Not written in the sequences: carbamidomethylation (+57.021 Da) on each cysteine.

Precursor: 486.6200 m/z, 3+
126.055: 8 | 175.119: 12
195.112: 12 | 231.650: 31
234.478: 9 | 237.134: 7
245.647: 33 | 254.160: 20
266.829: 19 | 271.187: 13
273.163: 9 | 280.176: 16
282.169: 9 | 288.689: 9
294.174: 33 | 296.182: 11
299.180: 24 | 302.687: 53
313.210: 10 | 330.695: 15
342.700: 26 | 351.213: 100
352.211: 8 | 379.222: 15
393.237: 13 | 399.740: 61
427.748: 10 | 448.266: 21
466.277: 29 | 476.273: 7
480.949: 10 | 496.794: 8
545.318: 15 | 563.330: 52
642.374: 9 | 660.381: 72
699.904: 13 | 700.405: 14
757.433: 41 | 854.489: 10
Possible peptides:
- RRPPPPPPPPPPR: near certain, 99%
Modified residues: none
Theoretical neutral mass: 1456.8415 Da
Precursor error: -2.3 ppm
Share of listed intensity explained: 80%
Order taken from the database: none
Matched peaks:
126.055: 8 unassigned | 175.119: 12 y1
195.112: 12 PP internal | 231.650: 31 unassigned
234.478: 9 unassigned | 237.134: 7 unassigned
245.647: 33 b4-NH3(2+) | 254.160: 20 b4(2+)
266.829: 19 unassigned | 271.187: 13 unassigned
273.163: 9 unassigned | 280.176: 16 unassigned
282.169: 9 y5(2+) | 288.689: 9 unassigned
294.174: 33 b5-NH3(2+) | 296.182: 11 b2-NH3
299.180: 24 unassigned | 302.687: 53 b5(2+)
313.210: 10 b2 | 330.695: 15 y6(2+)
342.700: 26 b6-NH3(2+) | 351.213: 100 b6(2+)
352.211: 8 unassigned | 379.222: 15 y7(2+)
393.237: 13 b3-NH3 | 399.740: 61 b7(2+)
427.748: 10 y8(2+) | 448.266: 21 b8(2+)
466.277: 29 y4 | 476.273: 7 y9(2+)
480.949: 10 precursor-NH3(3+) | 496.794: 8 b9(2+)
545.318: 15 b10(2+) | 563.330: 52 y5
642.374: 9 b12(2+) | 660.381: 72 y6
699.904: 13 unassigned | 700.405: 14 unassigned
757.433: 41 y7 | 854.489: 10 y8

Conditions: Organism: Homo sapiens. The peptides come from proteins digested with trypsin. For these spectra the fragmentation method was HCD.